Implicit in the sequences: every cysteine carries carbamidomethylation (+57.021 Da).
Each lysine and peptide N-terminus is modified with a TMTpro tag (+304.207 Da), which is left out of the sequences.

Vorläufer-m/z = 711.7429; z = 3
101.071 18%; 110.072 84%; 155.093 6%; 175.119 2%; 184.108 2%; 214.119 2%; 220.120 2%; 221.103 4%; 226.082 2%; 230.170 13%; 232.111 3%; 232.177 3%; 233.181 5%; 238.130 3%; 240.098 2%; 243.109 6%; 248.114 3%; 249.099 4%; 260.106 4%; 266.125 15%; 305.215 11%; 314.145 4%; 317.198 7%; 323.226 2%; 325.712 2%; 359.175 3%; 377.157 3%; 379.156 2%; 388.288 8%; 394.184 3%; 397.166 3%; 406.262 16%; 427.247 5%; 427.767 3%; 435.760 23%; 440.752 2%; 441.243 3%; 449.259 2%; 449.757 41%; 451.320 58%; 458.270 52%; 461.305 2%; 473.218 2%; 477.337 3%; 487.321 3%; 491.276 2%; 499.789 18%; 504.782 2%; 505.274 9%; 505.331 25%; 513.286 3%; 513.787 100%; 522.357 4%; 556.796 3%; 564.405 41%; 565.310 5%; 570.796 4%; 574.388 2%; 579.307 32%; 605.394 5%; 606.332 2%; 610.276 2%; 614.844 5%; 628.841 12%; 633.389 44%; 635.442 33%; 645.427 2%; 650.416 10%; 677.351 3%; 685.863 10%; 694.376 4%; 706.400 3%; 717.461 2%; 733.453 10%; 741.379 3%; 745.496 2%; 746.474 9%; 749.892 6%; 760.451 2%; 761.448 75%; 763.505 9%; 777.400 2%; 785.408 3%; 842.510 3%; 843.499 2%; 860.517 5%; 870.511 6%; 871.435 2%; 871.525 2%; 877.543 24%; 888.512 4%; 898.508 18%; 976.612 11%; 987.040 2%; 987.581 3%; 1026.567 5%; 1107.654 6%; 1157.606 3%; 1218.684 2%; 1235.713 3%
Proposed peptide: TVQQHQMVNQALK (99%)
PTMs: only the fixed ones
Elemental formula: C80[13C]14H159N23[15N]4O26S
Explained intensity: 76%
Bonds covered: 12 of 12
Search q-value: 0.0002
Protein match: BolA-like protein 3 (BOLA3, Q53S33)
Residues: 77-89
Protein's organism: Homo sapiens
Observed mass: 2132.207 Da
Assigned peaks: 513.787 -> b6++ | 110.072 -> Imm-H | 761.448 -> b4 | 451.320 -> y1 | 633.389 -> b3 | 564.405 -> y2 | 449.757 -> b5++ | 635.442 -> y3 | 579.307 -> b7++ | 505.331 -> b2 | 877.543 -> y5 | 101.071 -> Imm-Q | 898.508 -> b5 | 406.262 -> b1 | 266.125 -> internal QH | 628.841 -> b8++ | 305.215 -> whole tag | 976.612 -> y6 | 733.453 -> a4 | 685.863 -> b9++ | 505.274 -> b6-NH3++ | 763.505 -> y4 | 746.474 -> y4-NH3 | 749.892 -> b10++ | 870.511 -> a5 | 1107.654 -> y7 | 243.109 -> internal NQ | 1026.567 -> b6 | 605.394 -> a3 | 860.517 -> y5-NH3 | 314.145 -> internal NQA | 260.106 -> internal QM | 570.796 -> b7-NH3++ | 741.379 -> b10-NH3++ | 785.408 -> b11++ | 397.166 -> internal HQM | 238.130 -> internal QH-CO | 1157.606 -> b7 | 487.321 -> b2-H2O | 232.111 -> internal QM-CO | 677.351 -> b9-NH3++ | 441.243 -> b5-NH3++ | 394.184 -> internal QQH | 1235.713 -> y8 | 477.337 -> a2 | 359.175 -> internal QMV | 1218.684 -> y8-NH3 | 504.782 -> b6-H2O++ | 473.218 -> internal QMVN | 440.752 -> b5-H2O++ | 214.119 -> internal VN

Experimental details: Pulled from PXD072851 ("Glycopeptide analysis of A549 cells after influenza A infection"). Conditions of this sample: organism: Homo sapiens; influenza A virus; strain: A549; material: cells; fraction: F14. Cleavage enzyme: trypsin. Precursor fragmentation: HCD.